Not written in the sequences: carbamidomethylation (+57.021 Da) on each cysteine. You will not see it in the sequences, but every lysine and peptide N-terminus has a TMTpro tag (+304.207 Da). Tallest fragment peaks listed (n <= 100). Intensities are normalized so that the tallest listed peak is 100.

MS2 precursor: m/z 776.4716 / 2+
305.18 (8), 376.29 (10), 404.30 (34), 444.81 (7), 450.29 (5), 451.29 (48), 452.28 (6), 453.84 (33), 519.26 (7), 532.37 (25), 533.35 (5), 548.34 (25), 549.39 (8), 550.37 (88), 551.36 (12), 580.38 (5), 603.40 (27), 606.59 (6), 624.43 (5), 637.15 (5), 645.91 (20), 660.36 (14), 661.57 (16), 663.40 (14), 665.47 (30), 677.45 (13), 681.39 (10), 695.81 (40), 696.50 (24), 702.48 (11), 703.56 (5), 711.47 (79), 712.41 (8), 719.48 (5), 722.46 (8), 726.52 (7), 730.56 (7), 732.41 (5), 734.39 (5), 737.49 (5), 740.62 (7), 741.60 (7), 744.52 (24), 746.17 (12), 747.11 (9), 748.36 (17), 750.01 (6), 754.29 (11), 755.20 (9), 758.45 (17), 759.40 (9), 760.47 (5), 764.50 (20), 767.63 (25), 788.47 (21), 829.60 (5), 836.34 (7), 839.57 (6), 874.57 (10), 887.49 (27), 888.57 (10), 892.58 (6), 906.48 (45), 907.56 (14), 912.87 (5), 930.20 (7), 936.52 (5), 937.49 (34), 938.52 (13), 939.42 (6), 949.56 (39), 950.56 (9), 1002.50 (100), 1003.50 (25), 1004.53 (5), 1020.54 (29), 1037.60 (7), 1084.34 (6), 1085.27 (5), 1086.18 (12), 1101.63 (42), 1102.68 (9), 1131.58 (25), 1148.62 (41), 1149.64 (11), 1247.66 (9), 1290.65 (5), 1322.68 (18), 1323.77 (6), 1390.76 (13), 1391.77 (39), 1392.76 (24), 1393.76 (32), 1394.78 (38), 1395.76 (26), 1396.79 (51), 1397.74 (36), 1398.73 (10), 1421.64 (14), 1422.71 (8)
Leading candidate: VQAGQVDVK
Match probability: 99%
Bond coverage: 8 of 8
Order not fixed by the main ion series: none
Ions assigned:
y(1): 451.29
y(2): 550.37
y(3): 665.47
y(4): 764.50
y(5): 892.58
y(6): 949.56
y(7): 1020.54
y(8): 1148.62
b(1): 404.30
b(2): 532.37
b(3): 603.40
b(4): 660.36
b(5): 788.47
b(6): 887.49
b(7): 1002.50
b(8): 1101.63
y(8)-NH3: 1131.58
a(1): 376.29
prec-H2O^2: 767.63
y(1) iso1: 452.28
y(2) iso1: 551.36
b(6) iso1: 888.57
y(6) iso1: 950.56
b(7) iso1: 1003.50
b(8) iso1: 1102.68
y(8) iso1: 1149.64

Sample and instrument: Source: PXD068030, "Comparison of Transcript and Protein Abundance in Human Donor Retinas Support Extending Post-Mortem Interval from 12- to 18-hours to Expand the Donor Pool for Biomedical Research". Species of origin: Homo sapiens. Experimental condition: material: retina (macular punch inferior to fovea); mixed in multiplex: post-mortem interval 12 h and 18 h, 7 donors; fraction: high pH fraction 24% acetonitrile. The proteins were cleaved with trypsin. MS instrument: Orbitrap Eclipse | fragmentation: CID. Low-resolution MS/MS; allow 0.5 m/z on fragment masses.